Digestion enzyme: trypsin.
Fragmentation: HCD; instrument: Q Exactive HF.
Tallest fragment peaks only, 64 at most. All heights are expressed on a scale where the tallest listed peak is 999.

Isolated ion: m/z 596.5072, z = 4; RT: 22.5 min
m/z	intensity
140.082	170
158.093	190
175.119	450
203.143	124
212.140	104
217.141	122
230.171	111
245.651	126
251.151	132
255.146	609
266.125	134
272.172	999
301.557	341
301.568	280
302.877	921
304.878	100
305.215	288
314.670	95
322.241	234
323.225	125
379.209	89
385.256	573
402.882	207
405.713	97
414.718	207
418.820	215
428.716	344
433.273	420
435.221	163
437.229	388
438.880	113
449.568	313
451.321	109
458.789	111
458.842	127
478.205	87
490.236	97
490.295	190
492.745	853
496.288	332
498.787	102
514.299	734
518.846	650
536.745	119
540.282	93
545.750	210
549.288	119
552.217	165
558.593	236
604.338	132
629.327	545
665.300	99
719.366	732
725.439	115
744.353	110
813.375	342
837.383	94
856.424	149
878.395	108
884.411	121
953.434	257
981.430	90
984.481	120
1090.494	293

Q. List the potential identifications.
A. (tmtpro)-QGGGDHQIHS(ph)AS(ph)DDEIPR
Confidence in the match: 99%

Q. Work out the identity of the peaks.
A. {"158.093": "y1-NH3+", "175.119": "y1+", "251.151": "int. IH", "255.146": "y2-NH3+", "266.125": "int. HQ", "272.172": "y2+", "305.215": "intact tag", "379.209": "int. HQI", "385.256": "y3+", "428.716": "b6++", "433.273": "b1+", "490.295": "b2+", "492.745": "b7++", "496.288": "y4-H2O+", "514.299": "y4+", "540.282": "b8-H2O++", "549.288": "b8++", "604.338": "b4+", "629.327": "y5+", "719.366": "b5+", "744.353": "y6+", "813.375": "y7-H3PO4+", "856.424": "b6+", "884.411": "y8-H3PO4+", "984.481": "b7+"}

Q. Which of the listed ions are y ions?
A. y1, y2, y3, y4, y5 and y6.

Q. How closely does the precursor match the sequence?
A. Theoretical m/z = 596.5064, thus error = +1.4 ppm.